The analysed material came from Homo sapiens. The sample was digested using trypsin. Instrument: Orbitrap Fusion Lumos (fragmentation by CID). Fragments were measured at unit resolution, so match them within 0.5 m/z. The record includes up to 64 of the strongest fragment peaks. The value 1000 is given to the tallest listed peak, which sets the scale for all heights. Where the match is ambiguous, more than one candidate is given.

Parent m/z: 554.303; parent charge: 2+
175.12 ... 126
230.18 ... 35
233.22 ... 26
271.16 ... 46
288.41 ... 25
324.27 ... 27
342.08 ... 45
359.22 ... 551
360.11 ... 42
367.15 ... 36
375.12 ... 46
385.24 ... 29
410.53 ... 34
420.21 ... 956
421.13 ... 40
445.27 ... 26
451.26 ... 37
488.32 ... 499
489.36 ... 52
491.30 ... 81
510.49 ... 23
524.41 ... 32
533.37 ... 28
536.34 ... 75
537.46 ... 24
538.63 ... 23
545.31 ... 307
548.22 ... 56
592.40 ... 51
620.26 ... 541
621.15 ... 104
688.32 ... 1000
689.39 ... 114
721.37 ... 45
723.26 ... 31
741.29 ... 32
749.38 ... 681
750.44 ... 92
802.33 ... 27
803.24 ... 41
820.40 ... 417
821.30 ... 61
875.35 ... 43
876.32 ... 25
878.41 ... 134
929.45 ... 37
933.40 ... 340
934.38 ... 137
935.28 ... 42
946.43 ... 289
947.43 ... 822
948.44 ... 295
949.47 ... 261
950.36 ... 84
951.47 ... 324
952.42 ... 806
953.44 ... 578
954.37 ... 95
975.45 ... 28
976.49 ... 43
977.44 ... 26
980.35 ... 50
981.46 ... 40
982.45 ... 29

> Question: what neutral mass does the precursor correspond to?
1106.591 Da; that is (m/z − 1.00728) times 2.

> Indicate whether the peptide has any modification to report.
Yes. Modification list: a TMTpro tag on the N-terminus.

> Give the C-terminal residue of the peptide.
Residue: arginine (R).

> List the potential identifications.
(+304.21)-DAEEALR
Match probability: 0.99

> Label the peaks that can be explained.
688.32: y6
420.21: b1
749.38: b4
359.22: y3
620.26: b3
488.32: y4
820.40: b5
933.40: b6
545.31: precursor-H2O^2
934.38: b6 M+1
175.12: y1
689.39: y6 M+1
621.15: b3 M+1
750.44: b4 M+1
491.30: b2
821.30: b5 M+1
489.36: y4 M+1
592.40: a3
271.16: y2-NH3
721.37: a4
360.11: y3 M+1
421.13: b1 M+1
802.33: b5-H2O

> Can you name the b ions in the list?
b1, b2, b3, b4, b5 and b6.